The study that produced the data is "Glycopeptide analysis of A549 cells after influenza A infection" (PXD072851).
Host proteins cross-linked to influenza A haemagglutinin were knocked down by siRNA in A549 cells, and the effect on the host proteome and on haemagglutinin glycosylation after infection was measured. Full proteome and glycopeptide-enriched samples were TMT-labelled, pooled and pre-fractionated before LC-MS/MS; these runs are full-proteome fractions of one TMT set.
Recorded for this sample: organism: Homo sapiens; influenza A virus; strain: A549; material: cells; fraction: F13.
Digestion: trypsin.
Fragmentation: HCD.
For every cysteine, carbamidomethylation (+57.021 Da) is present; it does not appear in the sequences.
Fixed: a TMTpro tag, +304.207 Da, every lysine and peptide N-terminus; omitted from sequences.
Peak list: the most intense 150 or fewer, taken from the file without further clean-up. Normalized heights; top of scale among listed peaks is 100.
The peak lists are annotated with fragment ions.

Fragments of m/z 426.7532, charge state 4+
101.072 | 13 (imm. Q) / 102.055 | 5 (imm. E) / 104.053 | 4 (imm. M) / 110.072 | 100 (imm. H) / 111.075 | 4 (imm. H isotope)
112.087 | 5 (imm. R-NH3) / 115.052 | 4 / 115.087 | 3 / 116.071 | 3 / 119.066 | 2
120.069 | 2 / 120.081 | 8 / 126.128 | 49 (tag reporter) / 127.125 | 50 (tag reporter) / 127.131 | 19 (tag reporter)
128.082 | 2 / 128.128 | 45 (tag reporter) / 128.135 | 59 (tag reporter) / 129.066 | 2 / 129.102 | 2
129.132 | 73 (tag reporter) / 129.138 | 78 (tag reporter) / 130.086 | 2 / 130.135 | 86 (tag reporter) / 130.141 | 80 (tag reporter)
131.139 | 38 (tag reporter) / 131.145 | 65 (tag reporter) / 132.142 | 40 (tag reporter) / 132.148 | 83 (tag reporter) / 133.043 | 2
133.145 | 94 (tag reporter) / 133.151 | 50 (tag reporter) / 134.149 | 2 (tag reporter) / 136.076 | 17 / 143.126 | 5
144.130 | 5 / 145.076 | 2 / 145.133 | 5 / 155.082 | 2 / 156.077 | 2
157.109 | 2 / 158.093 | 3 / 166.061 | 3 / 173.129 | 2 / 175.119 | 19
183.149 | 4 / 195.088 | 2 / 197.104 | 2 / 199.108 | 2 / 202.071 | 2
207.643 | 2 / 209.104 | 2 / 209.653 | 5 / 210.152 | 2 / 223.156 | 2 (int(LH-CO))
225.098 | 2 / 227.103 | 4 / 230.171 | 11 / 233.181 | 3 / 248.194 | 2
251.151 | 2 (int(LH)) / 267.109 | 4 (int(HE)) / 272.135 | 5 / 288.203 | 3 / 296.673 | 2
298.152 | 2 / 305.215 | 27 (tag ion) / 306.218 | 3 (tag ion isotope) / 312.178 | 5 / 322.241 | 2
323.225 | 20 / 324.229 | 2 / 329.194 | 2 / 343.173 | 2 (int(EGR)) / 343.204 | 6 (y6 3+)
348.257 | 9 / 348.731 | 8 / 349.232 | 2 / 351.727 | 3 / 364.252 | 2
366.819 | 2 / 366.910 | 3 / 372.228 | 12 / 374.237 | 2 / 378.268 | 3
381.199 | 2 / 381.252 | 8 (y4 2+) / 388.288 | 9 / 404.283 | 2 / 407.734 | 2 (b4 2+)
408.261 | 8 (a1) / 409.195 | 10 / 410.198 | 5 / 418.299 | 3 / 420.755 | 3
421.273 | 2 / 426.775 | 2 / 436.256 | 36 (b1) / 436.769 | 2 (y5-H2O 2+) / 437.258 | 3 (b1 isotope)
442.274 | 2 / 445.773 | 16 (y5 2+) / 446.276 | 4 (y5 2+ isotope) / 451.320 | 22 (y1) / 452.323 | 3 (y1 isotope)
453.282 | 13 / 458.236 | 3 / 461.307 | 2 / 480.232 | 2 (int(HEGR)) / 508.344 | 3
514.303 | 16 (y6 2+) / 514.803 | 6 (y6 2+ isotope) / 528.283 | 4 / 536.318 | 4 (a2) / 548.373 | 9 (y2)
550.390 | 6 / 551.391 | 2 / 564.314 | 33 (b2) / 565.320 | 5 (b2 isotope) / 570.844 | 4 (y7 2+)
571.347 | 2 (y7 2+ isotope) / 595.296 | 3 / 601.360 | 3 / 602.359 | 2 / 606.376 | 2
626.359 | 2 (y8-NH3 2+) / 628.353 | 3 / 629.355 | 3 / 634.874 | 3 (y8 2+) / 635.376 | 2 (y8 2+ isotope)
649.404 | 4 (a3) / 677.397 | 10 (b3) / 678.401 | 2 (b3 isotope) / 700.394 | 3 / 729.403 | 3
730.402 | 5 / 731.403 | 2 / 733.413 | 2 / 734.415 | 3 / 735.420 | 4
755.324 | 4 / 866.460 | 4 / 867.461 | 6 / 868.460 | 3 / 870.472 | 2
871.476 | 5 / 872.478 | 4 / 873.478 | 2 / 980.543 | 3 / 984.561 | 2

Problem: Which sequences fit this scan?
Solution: MQLHEGRPK
Conf.: 99%

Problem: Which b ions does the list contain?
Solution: b1, b2, b3 and b4.

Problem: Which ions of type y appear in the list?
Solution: y1, y2, y4, y5, y6, y7 and y8.

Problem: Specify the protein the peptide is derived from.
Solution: Chromodomain-helicase-DNA-binding protein 9 (CHD9, Q3L8U1, Homo sapiens), residues 2530 to 2538.

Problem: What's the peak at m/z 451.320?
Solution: The signal at m/z 451.320 is annotated y1: the last residue (K), charge 1+.